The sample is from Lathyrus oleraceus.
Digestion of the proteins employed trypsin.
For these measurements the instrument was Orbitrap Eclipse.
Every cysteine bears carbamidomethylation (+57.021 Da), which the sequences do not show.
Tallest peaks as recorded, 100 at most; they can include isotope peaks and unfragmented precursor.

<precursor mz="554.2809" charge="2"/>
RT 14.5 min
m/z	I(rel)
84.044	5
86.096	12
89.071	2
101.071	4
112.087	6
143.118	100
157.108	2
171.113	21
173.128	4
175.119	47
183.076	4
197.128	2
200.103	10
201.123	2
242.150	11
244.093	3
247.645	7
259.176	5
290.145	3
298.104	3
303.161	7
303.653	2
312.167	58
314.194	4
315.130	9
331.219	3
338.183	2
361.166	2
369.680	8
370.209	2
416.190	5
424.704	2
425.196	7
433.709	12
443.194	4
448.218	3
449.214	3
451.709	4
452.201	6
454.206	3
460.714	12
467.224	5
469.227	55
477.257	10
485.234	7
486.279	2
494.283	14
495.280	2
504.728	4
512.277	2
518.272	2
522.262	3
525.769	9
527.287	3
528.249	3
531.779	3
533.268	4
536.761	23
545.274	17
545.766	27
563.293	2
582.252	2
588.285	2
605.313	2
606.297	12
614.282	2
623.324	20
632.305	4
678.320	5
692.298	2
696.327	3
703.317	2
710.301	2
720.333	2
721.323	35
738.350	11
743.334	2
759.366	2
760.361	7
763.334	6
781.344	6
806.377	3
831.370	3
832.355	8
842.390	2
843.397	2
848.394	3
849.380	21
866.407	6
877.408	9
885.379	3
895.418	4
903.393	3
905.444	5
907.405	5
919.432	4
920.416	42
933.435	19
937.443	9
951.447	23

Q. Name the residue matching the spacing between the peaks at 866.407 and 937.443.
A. The interval measures 71.036 and matches alanine (A), residue mass 71.037.

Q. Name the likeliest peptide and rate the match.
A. GIAQDEYRR (0.99)

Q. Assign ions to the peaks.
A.
  175.119 y1
  331.219 y2
  494.283 y3
  623.324 y4
  312.167 y4^2
  738.350 y5
  369.680 y5^2
  866.407 y6
  433.709 y6^2
  937.443 y7
  469.227 y7^2
  525.769 y8^2
  171.113 b2
  242.150 b3
  370.209 b4
  485.234 b5
  614.282 b6
  933.435 b8
  467.224 b8^2
  157.108 y1-H2O
  314.194 y2-NH3
  477.257 y3-NH3
  605.313 y4-H2O
  606.297 y4-NH3
  303.161 y4-H2O^2
  303.653 y4-NH3^2
  721.323 y5-NH3
  361.166 y5-NH3^2
  848.394 y6-H2O
  849.380 y6-NH3
  424.704 y6-H2O^2
  425.196 y6-NH3^2
  919.432 y7-H2O
  920.416 y7-NH3
  460.714 y7-NH3^2
  143.118 a2
  905.444 a8
  545.274 p-H2O^2
  545.766 p-NH3^2
  200.103 int. AQ
  244.093 int. QD
  315.130 int. AQD
  449.214 int. EYR
  84.044 imm(E-H2O)
  86.096 imm(L/I)
  101.071 imm(Q)
  112.087 imm(R-NH3)